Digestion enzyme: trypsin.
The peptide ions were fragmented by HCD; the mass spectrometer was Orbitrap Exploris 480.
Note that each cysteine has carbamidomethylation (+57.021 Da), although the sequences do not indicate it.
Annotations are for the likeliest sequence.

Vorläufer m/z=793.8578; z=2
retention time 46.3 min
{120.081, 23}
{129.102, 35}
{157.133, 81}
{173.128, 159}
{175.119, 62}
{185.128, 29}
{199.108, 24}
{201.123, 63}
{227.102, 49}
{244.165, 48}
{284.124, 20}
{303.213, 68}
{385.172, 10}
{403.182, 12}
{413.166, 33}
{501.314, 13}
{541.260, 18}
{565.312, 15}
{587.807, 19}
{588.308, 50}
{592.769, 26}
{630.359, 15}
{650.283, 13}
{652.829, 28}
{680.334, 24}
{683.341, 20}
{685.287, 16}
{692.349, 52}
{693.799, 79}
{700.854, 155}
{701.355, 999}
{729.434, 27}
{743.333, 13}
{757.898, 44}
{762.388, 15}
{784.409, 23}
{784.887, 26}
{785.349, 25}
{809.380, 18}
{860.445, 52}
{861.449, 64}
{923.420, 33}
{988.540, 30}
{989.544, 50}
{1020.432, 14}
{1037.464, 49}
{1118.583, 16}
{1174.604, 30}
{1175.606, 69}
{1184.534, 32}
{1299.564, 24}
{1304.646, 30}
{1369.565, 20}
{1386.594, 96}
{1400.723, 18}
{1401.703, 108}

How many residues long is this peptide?
13 residues.

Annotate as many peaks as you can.
175.12 = y1 +R; 303.21 = y2 +K; 565.31 = y4 +FD; 680.33 = y5 +D; 809.38 = y6 +E; 923.42 = y7 +N; 1037.46 = y8 +N; 1184.53 = y9 +F; 592.77 = y9++; 1299.56 = y10 +D; 650.28 = y10++; 1386.59 = y11 +S; 693.80 = y11++; 743.33 = y12++ +V; 201.12 = b2 +TV; 403.18 = b4 +SD; 1020.43 = y8-NH3; 1369.57 = y11-NH3; 685.29 = y11-NH3++; 385.17 = b4-H2O; 173.13 = a2; 785.35 = precursor-NH3++; 120.08 = Imm-F

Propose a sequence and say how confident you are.
TVSDFNNEDFDKR (secure)
Probably co-isolated: ALPEGEKTEENVLR/2 at m/z 792.91, with 185.13 = b2; 501.31 = y4; 630.36 = y5; 860.45 = y7; 988.54 = y8; 1174.60 = y10